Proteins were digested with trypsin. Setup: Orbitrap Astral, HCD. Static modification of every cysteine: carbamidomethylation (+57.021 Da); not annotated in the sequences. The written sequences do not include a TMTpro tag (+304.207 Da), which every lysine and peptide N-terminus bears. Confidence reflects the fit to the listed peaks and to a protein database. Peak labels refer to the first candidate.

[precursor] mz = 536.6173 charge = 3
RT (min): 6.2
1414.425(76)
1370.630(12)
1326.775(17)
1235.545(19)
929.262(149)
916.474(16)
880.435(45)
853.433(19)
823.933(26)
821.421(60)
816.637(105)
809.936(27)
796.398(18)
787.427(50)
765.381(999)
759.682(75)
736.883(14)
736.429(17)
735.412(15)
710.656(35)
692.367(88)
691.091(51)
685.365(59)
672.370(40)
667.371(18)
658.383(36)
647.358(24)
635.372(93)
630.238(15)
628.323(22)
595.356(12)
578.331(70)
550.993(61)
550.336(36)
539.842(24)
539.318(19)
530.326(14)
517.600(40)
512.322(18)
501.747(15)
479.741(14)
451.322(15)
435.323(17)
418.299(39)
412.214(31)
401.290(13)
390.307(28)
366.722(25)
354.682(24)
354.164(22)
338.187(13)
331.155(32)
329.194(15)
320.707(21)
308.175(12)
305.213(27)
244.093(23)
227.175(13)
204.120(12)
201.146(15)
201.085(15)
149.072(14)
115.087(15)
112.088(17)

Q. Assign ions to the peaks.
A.
y(3) +LLR	401.290
y(3)++	201.146
y(4) +E	530.326
y(5) +Q	658.383
y(6) +E	787.427
y(7) +E	916.474
b(1) +L	418.299
b(2) +C	578.331
b(3) +N	692.367
b(4) +E	821.421
y(4)-H2O	512.322
a(1)	390.307
a(2)	550.336
imm. R-NH3	112.088
cleaved tag	305.213

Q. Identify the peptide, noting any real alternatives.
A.
  LCNEEQELLR (confidence 0.99)

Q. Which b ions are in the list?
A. b1, b2, b3 and b4.

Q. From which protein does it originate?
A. Cell division cycle protein 16 homolog (CDC16, Q13042), residues 193 to 202.

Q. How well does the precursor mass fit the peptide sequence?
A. The theoretical value, m/z 536.6176, yields a relative error of -0.5 ppm.

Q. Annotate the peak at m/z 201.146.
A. m/z: 201.146 | Ion: y(3)++ | Description: the last 3 residues (LLR), charge 2+